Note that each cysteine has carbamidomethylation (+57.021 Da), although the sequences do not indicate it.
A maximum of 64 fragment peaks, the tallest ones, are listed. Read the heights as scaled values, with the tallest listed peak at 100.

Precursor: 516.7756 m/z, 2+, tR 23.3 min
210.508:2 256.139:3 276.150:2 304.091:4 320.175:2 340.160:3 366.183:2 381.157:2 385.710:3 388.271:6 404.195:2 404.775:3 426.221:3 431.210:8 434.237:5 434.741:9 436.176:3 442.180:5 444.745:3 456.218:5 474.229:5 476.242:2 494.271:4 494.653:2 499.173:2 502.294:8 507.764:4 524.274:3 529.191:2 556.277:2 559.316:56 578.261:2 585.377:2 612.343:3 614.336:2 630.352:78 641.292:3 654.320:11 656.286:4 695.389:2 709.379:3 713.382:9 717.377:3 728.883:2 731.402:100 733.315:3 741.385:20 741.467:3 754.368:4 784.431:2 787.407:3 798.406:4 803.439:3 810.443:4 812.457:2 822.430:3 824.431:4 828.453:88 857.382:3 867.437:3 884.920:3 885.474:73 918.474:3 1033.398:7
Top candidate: FGPTAGDLVR
Chance of being right: 99%
Modified residues: none
Formula: C46H73N13O14
Intensity explained: 70%
Backbone bonds with an ion: 6 of 9
Protein's organism: Periconia digitata
Measured neutral mass: 1031.537 Da
Peptide ends: one end was not made by the enzyme
Order taken from the database: D7-R10
Fragment annotation: 502.294 = y4; 559.316 = y5; 630.352 = y6; 731.402 = y7; 828.453 = y8; 885.474 = y9; 474.229 = b5; 612.343 = y6-18; 713.382 = y7-18; 810.443 = y8-18; 434.237 = y9-18^2; 456.218 = b5-18; 507.764 = parent-18^2

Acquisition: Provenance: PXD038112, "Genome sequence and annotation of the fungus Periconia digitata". Derived from Periconia digitata. The sample: strain: Y3 (CNCM I-4278); material: mycelium. Protein digestion was performed with trypsin. Instrument for these spectra: timsTOF Pro.